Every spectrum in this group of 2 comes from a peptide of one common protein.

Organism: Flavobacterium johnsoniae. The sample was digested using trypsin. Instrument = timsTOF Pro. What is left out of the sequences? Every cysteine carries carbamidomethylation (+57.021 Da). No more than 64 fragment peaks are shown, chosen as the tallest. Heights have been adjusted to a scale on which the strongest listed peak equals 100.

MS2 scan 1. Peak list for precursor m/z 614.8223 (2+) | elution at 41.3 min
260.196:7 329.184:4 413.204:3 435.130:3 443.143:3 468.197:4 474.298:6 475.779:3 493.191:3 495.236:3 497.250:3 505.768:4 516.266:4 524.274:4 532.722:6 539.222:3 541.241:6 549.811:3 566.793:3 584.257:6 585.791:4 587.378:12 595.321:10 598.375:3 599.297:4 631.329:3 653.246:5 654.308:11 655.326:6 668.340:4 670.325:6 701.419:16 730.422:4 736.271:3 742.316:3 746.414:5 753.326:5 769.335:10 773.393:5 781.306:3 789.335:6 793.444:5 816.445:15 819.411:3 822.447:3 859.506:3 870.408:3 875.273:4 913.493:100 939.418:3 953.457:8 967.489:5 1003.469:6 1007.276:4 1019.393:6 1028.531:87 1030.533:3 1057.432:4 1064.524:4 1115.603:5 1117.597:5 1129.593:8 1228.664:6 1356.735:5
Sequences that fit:
#1 VTDPDNIDVLK (secure, 99%)
Identified fragments:
- 260.20: y2
- 474.30: y4
- 587.38: y5
- 701.42: y6
- 816.45: y7
- 913.49: y8
- 1028.53: y9
- 1129.59: y10
- 413.20: b4
- 505.77: y9-H2O++
- 1064.52: b10-H2O
- 654.31: PDNIDV internal

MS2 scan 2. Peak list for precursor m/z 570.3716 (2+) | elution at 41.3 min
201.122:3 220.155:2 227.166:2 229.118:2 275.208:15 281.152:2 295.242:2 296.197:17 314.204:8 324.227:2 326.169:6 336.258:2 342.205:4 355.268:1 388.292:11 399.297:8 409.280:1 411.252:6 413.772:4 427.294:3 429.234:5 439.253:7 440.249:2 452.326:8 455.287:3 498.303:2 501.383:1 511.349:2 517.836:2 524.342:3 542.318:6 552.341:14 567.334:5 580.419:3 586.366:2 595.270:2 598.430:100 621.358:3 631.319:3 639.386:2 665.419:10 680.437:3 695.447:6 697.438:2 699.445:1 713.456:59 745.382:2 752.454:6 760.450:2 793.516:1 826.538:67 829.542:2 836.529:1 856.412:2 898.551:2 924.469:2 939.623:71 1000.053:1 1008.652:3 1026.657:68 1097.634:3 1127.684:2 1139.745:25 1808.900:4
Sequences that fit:
#1 LSLIDPLLKK (secure, 99%)
Identified fragments:
- 275.21: y2
- 388.29: y3
- 598.43: y5
- 713.46: y6
- 826.54: y7
- 413.77: y7++
- 939.62: y8
- 1026.66: y9
- 201.12: b2
- 314.20: b3
- 427.29: b4
- 542.32: b5
- 752.45: b7
- 695.45: y6-H2O
- 1008.65: y9-H2O
- 296.20: b3-H2O
- 409.28: b4-H2O
- 621.36: b6-H2O
- 399.30: a4
- 1139.75: precursor
- 229.12: ID internal
- 324.23: PLL internal
- 326.17: IDP internal
- 342.21: LID internal
- 355.27: LLK internal
- 429.23: SLID internal
- 439.25: LIDP internal
- 452.33: PLLK internal

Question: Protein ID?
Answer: YaiO beta-barrel domain-containing protein (Fjoh_3923, A5FCY8).

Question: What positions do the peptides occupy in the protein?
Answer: LSLIDPLLKK (44-53), VTDPDNIDVLK (120-130).

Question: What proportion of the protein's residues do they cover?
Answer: That is 21 of 404 residues, so 5%.